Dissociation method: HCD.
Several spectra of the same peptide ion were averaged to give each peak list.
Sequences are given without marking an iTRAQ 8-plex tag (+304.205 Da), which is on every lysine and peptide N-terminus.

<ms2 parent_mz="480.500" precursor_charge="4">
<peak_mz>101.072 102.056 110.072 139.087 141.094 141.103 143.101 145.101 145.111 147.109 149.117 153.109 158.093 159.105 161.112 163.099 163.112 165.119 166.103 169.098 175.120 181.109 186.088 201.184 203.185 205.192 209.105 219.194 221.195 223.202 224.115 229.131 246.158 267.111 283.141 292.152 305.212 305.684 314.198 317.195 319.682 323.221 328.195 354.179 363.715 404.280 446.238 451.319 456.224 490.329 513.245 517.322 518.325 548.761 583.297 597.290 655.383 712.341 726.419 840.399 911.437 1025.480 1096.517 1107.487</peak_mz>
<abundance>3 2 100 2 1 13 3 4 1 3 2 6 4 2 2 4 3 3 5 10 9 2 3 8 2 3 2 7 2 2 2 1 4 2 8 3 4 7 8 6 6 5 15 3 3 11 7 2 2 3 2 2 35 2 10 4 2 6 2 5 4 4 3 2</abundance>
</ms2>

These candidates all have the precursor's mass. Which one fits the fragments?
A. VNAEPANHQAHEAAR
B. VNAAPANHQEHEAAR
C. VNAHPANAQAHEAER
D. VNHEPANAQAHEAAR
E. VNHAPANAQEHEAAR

E
Matched b and y ions per candidate: 9 for A, 11 for B, 14 for C, 11 for D and 21 for E.

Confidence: 99%
Fragment assignments:
- 101.072: immonium Q
- 102.056: immonium E
- 110.072: immonium H
- 141.103: internal-AP-CO
- 158.093: y1-NH3
- 169.098: internal-AP
- 175.120: y1
- 181.109: internal-HA-CO
- 186.088: internal-AN
- 209.105: internal-HA
- 229.131: y2-NH3
- 246.158: y2
- 267.111: internal-EH
- 283.141: internal-PAN
- 292.152: y5 2+
- 305.212: intact tag
- 317.195: y3
- 319.682: b3-NH3 2+
- 328.195: b3 2+
- 354.179: internal-APAN
- 363.715: b4 2+
- 404.280: b1
- 446.238: y4
- 456.224: y8 2+
- 490.329: a2
- 513.245: y9 2+
- 518.325: b2
- 548.761: y10 2+
- 583.297: y5
- 597.290: y11 2+
- 655.383: b3
- 712.341: y6
- 726.419: b4
- 840.399: y7
- 911.437: y8
- 1025.480: y9
- 1096.517: y10